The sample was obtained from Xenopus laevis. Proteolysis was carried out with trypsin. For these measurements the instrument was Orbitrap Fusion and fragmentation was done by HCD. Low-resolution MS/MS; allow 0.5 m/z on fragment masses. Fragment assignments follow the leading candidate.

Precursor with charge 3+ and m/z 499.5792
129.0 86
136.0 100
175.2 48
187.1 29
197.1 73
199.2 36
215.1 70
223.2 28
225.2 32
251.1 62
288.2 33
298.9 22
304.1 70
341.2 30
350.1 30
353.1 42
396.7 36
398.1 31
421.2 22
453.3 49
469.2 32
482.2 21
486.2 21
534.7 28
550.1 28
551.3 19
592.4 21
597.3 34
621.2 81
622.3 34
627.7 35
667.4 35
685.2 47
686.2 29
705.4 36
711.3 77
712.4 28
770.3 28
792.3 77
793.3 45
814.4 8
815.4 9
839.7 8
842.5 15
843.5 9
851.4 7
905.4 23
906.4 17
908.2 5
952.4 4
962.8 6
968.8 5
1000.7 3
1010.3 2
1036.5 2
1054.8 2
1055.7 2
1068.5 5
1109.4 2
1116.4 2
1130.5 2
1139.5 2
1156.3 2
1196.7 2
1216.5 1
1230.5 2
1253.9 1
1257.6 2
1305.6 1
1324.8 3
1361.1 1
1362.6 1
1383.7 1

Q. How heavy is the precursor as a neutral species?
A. The neutral mass is 1495.716 Da, from (m/z − 1.00728) × 3.

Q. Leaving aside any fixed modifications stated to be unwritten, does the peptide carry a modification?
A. None to report.

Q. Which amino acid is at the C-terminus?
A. Residue: arginine (R).

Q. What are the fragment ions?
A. y1 +R = 175.2, y2 +E = 304.1, y8 = 905.4, y8²⁺ = 453.3, y9 +Y = 1068.5, y9²⁺ = 534.7, y11²⁺ +AD = 627.7, b11²⁺ = 597.3, b2-H2O = 225.2, a2 = 215.1, y6²⁺ or b6²⁺ = 353.1, y7²⁺ or b7²⁺ = 396.7, y10²⁺ or b5 = 592.4, y6 or b6 = 705.4, y7 or b7 = 792.3, Y immonium = 136.0, y8 isotope = 906.4

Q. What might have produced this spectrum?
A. EIADYLSTGKDER [high]

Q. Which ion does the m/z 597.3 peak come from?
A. The ion b11²⁺ gives the peak at m/z 597.3; it corresponds to the first 11 residues (EIADYLSTGKD), charge 2+.